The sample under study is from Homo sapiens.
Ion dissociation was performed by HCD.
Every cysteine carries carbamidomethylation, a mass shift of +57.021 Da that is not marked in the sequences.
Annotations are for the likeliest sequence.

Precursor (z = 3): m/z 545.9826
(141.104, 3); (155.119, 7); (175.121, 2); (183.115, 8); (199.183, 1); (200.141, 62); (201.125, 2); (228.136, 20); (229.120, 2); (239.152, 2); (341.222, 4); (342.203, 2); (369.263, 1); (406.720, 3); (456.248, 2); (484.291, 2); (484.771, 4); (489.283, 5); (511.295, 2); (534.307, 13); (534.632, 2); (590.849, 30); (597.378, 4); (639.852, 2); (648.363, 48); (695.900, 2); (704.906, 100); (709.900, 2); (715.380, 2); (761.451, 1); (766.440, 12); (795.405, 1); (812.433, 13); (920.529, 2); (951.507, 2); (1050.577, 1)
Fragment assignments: 704.906 y13^2+; 200.141 a2; 648.363 y12^2+; 590.849 y11^2+; 228.136 b2; 812.433 y8; 534.307 y10^2+; 489.283 y5; 484.771 y9^2+; 341.222 b3; 406.720 y8^2+; 695.900 y13-H2O^2+; 175.121 y1; 951.507 y9-NH3; 201.125 int LD-CO; 229.120 int LD; 342.203 int ILD; 639.852 y12-NH3^2+; 456.248 b4; 484.291 int DIVR; 715.380 y7; 369.263 int IVR; 795.405 y8-NH3; 1050.577 y10-NH3; 761.451 y14^2+
Rank 1: NILDIVRPPESGLGR (0.99)
Modified residues: none
Calculated mass: 1634.9104 Da
Precursor error: +9.5 ppm
Intensity explained: 88%
Protein match: Epidermal growth factor receptor kinase substrate 8 (EPS8, Q12929)
Position in protein: 583-597
Neutral mass: 1634.926 Da
Order taken from the database: P9-E10, S11-G14